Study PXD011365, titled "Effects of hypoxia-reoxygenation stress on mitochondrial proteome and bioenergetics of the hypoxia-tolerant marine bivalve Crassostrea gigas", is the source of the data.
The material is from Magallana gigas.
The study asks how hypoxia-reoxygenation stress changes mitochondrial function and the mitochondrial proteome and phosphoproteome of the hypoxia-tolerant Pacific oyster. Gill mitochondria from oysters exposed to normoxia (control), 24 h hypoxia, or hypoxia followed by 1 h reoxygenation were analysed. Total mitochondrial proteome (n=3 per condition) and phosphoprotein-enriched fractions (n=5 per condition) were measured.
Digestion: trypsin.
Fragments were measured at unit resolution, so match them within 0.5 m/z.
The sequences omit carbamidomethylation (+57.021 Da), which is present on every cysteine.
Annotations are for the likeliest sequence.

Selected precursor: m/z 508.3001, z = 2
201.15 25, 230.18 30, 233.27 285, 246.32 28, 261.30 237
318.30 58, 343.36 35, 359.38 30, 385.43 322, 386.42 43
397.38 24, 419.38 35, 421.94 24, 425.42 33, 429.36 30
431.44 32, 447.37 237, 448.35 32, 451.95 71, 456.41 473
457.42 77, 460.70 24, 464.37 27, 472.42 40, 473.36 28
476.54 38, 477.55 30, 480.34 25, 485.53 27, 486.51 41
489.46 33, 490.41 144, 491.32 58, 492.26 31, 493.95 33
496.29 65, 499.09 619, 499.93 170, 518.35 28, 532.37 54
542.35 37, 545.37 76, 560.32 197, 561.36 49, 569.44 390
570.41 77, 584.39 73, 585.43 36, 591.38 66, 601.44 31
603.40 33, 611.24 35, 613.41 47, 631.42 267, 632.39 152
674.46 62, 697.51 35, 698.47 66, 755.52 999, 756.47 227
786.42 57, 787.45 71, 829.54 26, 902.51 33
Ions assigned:
385.43 y(3) +PLR
456.41 y(4) +A
569.44 y(5) +L
698.47 y(6) +E
755.52 y(7) +G
902.51 y(8) +F
261.30 b(2) +LF
318.30 b(3) +G
447.37 b(4) +E
560.32 b(5) +L
631.42 b(6) +A
429.36 b(4)-H2O
542.35 b(5)-H2O
613.41 b(6)-H2O
233.27 a(2)
532.37 a(5)
603.40 a(6)
499.09 parent-H2O++
386.42 y(3) isotope
448.35 b(4) isotope
457.42 y(4) isotope
561.36 b(5) isotope
570.41 y(5) isotope
756.47 y(7) isotope
Candidate: LFGELAPLR, probability 99%
Modified residues: none
Formula: C48H78N12O12
Order not shown by the fragments: P7-R9